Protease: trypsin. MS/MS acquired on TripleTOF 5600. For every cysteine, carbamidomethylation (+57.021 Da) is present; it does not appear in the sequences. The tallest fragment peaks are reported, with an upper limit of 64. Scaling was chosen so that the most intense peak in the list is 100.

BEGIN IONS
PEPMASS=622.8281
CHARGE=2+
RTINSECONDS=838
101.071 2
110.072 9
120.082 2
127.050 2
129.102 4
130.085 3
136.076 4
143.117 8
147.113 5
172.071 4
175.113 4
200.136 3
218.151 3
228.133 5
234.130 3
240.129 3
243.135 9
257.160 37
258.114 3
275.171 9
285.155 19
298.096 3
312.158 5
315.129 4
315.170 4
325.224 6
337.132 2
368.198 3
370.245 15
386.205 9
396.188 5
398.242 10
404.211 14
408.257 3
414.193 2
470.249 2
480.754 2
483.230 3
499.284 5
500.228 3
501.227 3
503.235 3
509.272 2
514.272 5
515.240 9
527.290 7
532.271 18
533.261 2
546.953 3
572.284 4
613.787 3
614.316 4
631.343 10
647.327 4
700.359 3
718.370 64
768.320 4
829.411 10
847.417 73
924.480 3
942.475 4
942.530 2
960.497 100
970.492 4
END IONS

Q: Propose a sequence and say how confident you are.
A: GGGILESVQEGAK (99%)

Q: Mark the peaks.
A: 101.071 = immonium Q; 129.102 = y1-H2O; 130.085 = y1-NH3; 147.113 = y1; 172.071 = b3; 218.151 = y2; 228.133 = internal-VQ; 243.135 = internal-LE; 257.160 = y3-H2O; 275.171 = y3; 285.155 = b4; 315.129 = internal-QEG; 370.245 = a5; 386.205 = y4-H2O; 398.242 = b5; 404.211 = y4; 480.754 = y9²⁺; 509.272 = b6-H2O; 514.272 = y5-H2O; 515.240 = y5-NH3; 527.290 = b6; 532.271 = y5; 614.316 = b7; 631.343 = y6; 700.359 = y7-H2O; 718.370 = y7; 829.411 = y8-H2O; 847.417 = y8; 942.475 = y9-H2O; 960.497 = y9; 970.492 = b10